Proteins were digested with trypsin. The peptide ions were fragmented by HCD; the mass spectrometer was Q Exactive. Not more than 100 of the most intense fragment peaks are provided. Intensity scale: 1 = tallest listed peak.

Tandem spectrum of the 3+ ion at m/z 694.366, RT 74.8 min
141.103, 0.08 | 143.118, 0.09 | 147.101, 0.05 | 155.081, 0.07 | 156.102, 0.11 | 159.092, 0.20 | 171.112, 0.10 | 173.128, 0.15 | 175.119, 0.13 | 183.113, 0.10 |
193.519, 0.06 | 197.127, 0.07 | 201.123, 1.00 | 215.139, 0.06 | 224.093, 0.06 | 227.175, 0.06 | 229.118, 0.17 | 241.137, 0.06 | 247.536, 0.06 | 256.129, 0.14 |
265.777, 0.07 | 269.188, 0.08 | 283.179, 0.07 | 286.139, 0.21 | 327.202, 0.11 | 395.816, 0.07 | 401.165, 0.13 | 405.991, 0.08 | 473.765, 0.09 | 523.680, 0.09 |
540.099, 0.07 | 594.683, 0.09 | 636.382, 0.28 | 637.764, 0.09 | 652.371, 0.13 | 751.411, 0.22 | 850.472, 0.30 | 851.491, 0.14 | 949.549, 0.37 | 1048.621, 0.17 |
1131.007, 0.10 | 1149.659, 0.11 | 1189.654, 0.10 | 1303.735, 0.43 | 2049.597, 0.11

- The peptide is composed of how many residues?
  Residue count: 19.

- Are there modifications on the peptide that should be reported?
  None to report.

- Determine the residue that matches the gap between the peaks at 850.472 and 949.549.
  The residue mass of valine (V) is 99.068, which matches the gap of 99.077.

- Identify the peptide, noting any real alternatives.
  DIDGLYTPGTVVVDYLGKR (prob. 99%)

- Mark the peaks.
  {"143.118": "internal GL-CO", "155.081": "internal PG", "171.112": "internal GL", "175.119": "y1", "201.123": "a2", "229.118": "b2", "256.129": "internal TPG", "286.139": "internal IDG", "401.165": "b4", "636.382": "y5", "652.371": "y12++", "751.411": "y6", "850.472": "y7", "949.549": "y8", "1048.621": "y9", "1149.659": "y10", "1189.654": "y11-NH3", "1303.735": "y12"}

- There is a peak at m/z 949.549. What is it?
  The peak at m/z 949.549 is the ion y8, which here means the last 8 residues (VVDYLGKR), charge 1+.

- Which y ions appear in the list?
  y1, y5, y6, y7, y8, y9, y10 and y12.